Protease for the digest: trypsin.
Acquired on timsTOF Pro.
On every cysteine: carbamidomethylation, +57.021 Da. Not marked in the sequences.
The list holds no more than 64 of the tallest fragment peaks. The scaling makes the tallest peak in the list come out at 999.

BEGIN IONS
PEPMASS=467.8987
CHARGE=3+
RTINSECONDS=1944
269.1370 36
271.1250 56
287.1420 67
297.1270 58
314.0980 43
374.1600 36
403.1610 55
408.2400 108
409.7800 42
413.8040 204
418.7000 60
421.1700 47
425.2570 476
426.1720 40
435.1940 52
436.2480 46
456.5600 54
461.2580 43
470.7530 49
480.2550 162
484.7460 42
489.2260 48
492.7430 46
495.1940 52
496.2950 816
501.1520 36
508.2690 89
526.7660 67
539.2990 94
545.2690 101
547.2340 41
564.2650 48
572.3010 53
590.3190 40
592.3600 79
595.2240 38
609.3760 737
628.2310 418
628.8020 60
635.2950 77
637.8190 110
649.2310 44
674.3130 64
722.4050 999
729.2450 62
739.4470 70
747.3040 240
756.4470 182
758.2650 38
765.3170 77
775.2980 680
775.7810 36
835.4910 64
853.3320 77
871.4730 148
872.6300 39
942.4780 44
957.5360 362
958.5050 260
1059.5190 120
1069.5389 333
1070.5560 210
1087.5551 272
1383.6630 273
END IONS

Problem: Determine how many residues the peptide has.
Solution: Residue count: 11.

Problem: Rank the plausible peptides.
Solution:
* QWESDFLAHLR (firm, 99%)

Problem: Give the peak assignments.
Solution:
ion	m/z
b(2)-H2O	297.1270
internal-WES	403.1610
y(3)-NH3	408.2400
y(3)	425.2570
b(3)-H2O	426.1720
y(7)^2+	436.2480
y(8)-H2O^2+	470.7530
y(4)	496.2950
y(5)-NH3	592.3600
y(5)	609.3760
b(5)-H2O	628.2310
y(10)-NH3^2+	628.8020
y(6)	756.4470
b(6)-H2O	775.2980
y(7)	871.4730
y(8)	958.5050
y(9)-H2O	1069.5389
y(9)	1087.5551

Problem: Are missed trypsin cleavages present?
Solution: Zero.

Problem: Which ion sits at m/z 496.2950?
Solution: The m/z 496.2950 peak is y(4), meaning the last 4 residues (AHLR), charge 1+.

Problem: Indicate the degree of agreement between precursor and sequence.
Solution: A theoretical m/z of 467.9018 puts the error at -6.7 ppm.

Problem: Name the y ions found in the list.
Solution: y3, y4, y5, y6, y7, y8 and y9.